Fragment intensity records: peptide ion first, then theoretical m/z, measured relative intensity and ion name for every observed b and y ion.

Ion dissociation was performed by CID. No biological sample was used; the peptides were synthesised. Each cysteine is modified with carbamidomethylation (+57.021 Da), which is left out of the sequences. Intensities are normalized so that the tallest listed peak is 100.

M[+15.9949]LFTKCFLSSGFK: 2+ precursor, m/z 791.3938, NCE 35
```text
261.1267 (16) = b2
294.1812 (9) = y2
351.2027 (5) = y3
393.2133 (1) = y7++
399.1879 (3) = b6++
408.1952 (21) = b3
438.2347 (15) = y4
472.7221 (4) = b7++
473.2286 (2) = y8++
509.2428 (9) = b4
525.2667 (40) = y5
529.2641 (3) = b8++
537.2761 (10) = y9++
572.7801 (3) = b9++
587.7999 (7) = y10++
616.2961 (6) = b10++
637.3378 (10) = b5
638.3508 (18) = y6
661.3341 (56) = y11++
717.8762 (13) = y12++
718.3411 (15) = b12++
785.4192 (15) = y7
797.3685 (3) = b6
944.4368 (10) = b7
945.4499 (100) = y8
1057.5209 (12) = b8
1073.5448 (36) = y9
1144.5530 (5) = b9
1174.5925 (61) = y10
1231.5850 (6) = b10
1288.6064 (4) = b11
1321.6609 (33) = y11
1434.7450 (11) = y12
1435.6748 (16) = b12
```

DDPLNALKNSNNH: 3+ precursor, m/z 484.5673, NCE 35
```text
156.0768 (16) = y1
231.0612 (10) = b2
236.1010 (1) = y4++
270.1197 (2) = y2
293.1224 (1) = y5++
328.1139 (3) = b3
357.1699 (5) = y6++
384.1626 (7) = y3
413.7119 (8) = y7++
434.2322 (7) = b8++
441.1980 (10) = b4
449.2305 (25) = y8++
471.1946 (22) = y4
506.2520 (6) = y9++
555.2409 (10) = b5
562.7940 (6) = y10++
585.2375 (10) = y5
591.7911 (5) = b11++
611.3204 (100) = y11++
626.2780 (10) = b6
648.8126 (8) = b12++
713.3325 (2) = y6
739.3621 (5) = b7
826.4166 (1) = y7
867.4570 (1) = b8
897.4537 (1) = y8
1011.4966 (1) = y9
1068.5320 (1) = b10
1182.5750 (1) = b11
```

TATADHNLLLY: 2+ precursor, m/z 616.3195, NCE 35
```text
182.0812 (6) = y1
274.1397 (1) = b3
295.1652 (22) = y2
299.1350 (1) = b6++
345.1768 (1) = b4
356.1565 (1) = b7++
408.2493 (4) = y3
412.6985 (2) = b8++
460.2038 (8) = b5
469.2405 (19) = b9++
521.3334 (1) = y4
525.7825 (100) = b10++
530.2771 (4) = y9++
565.7957 (1) = y10++
635.3763 (1) = y5
711.3057 (1) = b7
772.4352 (1) = y6
824.3897 (11) = b8
887.4622 (1) = y7
937.4738 (54) = b9
958.4993 (1) = y8
1050.5579 (30) = b10
1059.5470 (2) = y9
```

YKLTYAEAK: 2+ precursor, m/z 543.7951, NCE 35
```text
209.6185 (1) = y4++
218.1499 (11) = y2
292.1656 (30) = b2
335.1840 (1) = b5++
341.6740 (1) = y6++
347.1925 (1) = y3
398.2160 (1) = y7++
405.2496 (14) = b3
418.2296 (4) = y4
435.2238 (1) = b7++
462.2635 (17) = y8++
506.2973 (4) = b4
581.2930 (9) = y5
669.3607 (2) = b5
682.3406 (40) = y6
740.3978 (2) = b6
795.4247 (100) = y7
869.4404 (20) = b7
923.5197 (2) = y8
940.4775 (4) = b8
```

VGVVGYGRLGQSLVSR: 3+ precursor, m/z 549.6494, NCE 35
```text
157.0972 (1) = b2
175.1190 (1) = y1
181.1133 (1) = y3++
237.6554 (1) = y4++
256.1656 (20) = b3
262.1510 (1) = y2
281.1714 (1) = y5++
345.2007 (1) = y6++
355.2340 (15) = b4
361.2194 (9) = y3
373.7114 (1) = y7++
394.7243 (1) = b8++
412.2554 (7) = b5
430.2534 (1) = y8++
451.2664 (2) = b9++
474.3035 (3) = y4
479.7771 (2) = b10++
508.3040 (4) = y9++
536.8147 (21) = y10++
543.8063 (2) = b11++
561.3355 (6) = y5
575.3188 (6) = b6
587.3224 (3) = b12++
618.3464 (23) = y11++
632.3402 (1) = b7
643.8644 (3) = b13++
646.8571 (100) = y12++
689.3940 (3) = y6
693.3986 (4) = b14++
696.3913 (65) = y13++
736.9146 (1) = b15++
745.9255 (8) = y14++
746.4155 (11) = y7
774.4363 (23) = y15++
788.4413 (1) = b8
859.4996 (1) = y8
901.5254 (1) = b9
958.5469 (1) = b10
1015.6007 (1) = y9
1086.6055 (1) = b11
1173.6375 (1) = b12
1235.6855 (1) = y11
1286.7216 (1) = b13
```

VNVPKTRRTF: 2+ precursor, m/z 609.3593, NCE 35
```text
214.1186 (79) = b2
267.1339 (8) = y2
313.1870 (20) = b3
320.1949 (11) = b6++
398.2454 (3) = b7++
423.2350 (33) = y3
453.2694 (43) = y7++
476.2960 (81) = b8++
502.8036 (51) = y8++
526.8198 (100) = b9++
538.3348 (5) = b5
559.8251 (16) = y9++
579.3362 (55) = y4
639.3824 (7) = b6
795.4835 (13) = b7
808.4788 (6) = y6
905.5316 (15) = y7
951.5847 (3) = b8
```